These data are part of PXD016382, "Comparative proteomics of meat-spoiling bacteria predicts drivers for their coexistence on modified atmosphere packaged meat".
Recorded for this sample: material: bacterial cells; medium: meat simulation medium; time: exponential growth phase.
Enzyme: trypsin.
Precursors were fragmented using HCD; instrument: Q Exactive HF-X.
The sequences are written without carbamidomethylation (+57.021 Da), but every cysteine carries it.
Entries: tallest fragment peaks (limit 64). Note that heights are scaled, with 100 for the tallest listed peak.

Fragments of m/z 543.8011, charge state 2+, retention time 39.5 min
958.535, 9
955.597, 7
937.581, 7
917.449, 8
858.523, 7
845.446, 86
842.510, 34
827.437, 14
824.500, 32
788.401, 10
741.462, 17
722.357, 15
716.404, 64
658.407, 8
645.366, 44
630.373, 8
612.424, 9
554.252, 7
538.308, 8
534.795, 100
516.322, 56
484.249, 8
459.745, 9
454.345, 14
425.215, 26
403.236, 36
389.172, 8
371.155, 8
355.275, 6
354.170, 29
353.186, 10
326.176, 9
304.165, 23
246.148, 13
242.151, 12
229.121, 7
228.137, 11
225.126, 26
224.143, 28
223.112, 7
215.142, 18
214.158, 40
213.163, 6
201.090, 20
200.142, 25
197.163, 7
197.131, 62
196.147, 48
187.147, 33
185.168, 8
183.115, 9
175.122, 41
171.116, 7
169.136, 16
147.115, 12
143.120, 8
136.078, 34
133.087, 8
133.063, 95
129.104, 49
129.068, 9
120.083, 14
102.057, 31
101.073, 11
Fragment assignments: 101.07 -> a1; 102.06 -> Imm-E; 175.12 -> y1; 185.17 -> internal LV-CO; 201.09 -> internal EA; 213.16 -> internal LV; 214.16 -> a2; 224.14 -> b2-H2O; 225.13 -> b2-NH3; 229.12 -> internal VE; 242.15 -> b2; 304.17 -> y2; 353.19 -> b3-H2O; 354.17 -> b3-NH3; 403.24 -> y3; 516.32 -> y4; 534.80 -> p-H2O^2; 554.25 -> b5-NH3; 645.37 -> y5; 716.40 -> y6; 827.44 -> y7-H2O; 845.45 -> y7; 958.54 -> y8
ID: QLEAELVER - near certain
Modified residues: none
Molecular formula: C46H79N13O17
Monoisotopic mass: 1085.5717 Da
Error: +14.7 ppm
Intensity explained: 49%
Backbone bonds with an ion: 8 of 8
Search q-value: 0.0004
Taxon: Carnobacterium divergens
Order not shown by the fragments: none
Likely interfering peptide: KILVSAETIN/2 at m/z 544.33, with 133.06 -> y1; 246.15 -> y2; 355.28 -> b3; 454.35 -> b4; 741.46 -> b7; 842.51 -> b8; 955.60 -> b9